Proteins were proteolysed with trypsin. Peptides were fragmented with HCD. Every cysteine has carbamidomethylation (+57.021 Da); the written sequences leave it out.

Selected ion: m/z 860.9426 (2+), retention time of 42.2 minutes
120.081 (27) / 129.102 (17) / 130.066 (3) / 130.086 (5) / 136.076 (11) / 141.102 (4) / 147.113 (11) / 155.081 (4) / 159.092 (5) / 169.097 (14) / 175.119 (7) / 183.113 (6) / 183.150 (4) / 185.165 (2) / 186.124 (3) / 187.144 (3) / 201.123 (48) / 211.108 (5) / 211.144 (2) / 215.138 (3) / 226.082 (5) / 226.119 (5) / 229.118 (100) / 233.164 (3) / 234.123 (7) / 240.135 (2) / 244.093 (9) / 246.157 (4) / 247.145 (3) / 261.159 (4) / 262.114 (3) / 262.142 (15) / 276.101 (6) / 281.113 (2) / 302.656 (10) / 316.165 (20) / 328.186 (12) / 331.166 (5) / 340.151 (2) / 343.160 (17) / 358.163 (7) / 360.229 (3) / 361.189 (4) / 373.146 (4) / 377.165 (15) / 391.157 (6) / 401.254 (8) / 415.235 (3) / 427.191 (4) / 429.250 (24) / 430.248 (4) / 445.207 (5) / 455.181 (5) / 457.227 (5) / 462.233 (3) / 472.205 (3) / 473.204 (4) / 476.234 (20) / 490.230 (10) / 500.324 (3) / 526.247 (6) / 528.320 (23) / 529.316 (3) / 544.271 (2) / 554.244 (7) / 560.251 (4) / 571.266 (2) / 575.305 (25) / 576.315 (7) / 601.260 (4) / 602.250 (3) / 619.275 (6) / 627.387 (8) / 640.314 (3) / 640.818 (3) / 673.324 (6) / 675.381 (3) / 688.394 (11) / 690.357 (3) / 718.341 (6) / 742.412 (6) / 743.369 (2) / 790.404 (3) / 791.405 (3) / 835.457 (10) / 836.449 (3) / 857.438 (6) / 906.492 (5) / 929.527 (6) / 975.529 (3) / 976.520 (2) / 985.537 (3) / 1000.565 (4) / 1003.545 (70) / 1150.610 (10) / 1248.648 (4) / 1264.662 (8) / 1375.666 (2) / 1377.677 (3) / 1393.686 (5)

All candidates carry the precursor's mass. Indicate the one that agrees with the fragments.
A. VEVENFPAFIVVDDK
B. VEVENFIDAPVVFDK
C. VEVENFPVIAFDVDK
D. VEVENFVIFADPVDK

A

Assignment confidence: 99%
Fragment annotation: 120.081 [Imm-F], 129.102 [y1-18], 130.086 [y1-17], 141.102 [int PA-28], 147.113 [y1], 169.097 [int PA], 201.123 [a2], 211.108 [b2-18], 226.082 [int EN-18], 229.118 [b2], 233.164 [int FI-28], 244.093 [int EN], 261.159 [int FI], 262.142 [y2], 316.165 [int FPA], 328.186 [b3], 340.151 [int EVE-18], 343.160 [int VEN], 358.163 [int EVE], 360.229 [int FIV], 377.165 [y3], 429.250 [int PAFI], 457.227 [b4], 472.205 [int EVEN], 476.234 [y4], 490.230 [int VENF], 528.320 [int PAFIV], 554.244 [b5-17], 571.266 [b5], 575.305 [y5], 627.387 [int PAFIVV], 688.394 [y6], 718.341 [b6], 835.457 [y7], 906.492 [y8], 985.537 [y9-18], 1003.545 [y9], 1150.610 [y10], 1264.662 [y11], 1375.666 [y12-18], 1393.686 [y12]